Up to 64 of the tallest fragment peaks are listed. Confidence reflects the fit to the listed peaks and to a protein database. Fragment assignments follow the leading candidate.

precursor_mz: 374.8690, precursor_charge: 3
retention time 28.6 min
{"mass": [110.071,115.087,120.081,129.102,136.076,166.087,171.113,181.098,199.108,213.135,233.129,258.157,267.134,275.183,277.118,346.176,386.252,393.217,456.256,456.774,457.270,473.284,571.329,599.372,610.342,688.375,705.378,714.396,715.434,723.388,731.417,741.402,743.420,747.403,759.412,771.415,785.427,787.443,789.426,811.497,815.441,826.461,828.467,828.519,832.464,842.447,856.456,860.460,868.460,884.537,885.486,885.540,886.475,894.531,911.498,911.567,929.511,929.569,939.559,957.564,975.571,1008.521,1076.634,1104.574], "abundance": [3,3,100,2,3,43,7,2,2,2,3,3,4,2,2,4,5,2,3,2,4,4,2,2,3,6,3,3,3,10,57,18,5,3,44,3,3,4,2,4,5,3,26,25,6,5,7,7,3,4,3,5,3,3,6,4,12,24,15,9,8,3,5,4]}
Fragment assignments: 166.087: y1+; 267.134: y2+; 258.157: b2+; 386.252: b3+; 473.284: b4+; 688.375: b7+; 759.412: b8+; 346.176: y3-H2O+; 456.256: b4-NH3+; 741.402: b8-H2O+; 731.417: a8+; 171.113: internal PT-CO; 181.098: internal PT-H2O; 199.108: internal PT; 120.081: imm(F)
Candidate: RTKSTGGAPTF
Assignment confidence: confident
PTMs: none; Precursor error: +2.0 ppm; Intensity explained: 53%; Bond coverage: 7 of 10; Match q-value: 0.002; Organism: Homo sapiens; Observed mass: 1121.585 Da

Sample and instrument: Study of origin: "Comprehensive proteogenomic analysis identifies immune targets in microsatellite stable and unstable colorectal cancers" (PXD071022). The sample derives from Homo sapiens. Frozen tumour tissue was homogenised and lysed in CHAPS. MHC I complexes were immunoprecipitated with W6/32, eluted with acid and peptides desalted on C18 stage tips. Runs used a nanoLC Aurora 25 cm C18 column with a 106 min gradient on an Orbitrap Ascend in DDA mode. Conditions of this sample: material: primary tumor tissue (colon); clinical group: colorectal adenocarcinoma; extract: HLA class I peptides (W6/32 immunoprecipitation). Measurement was carried out with no protease digestion. MS used: Orbitrap Ascend.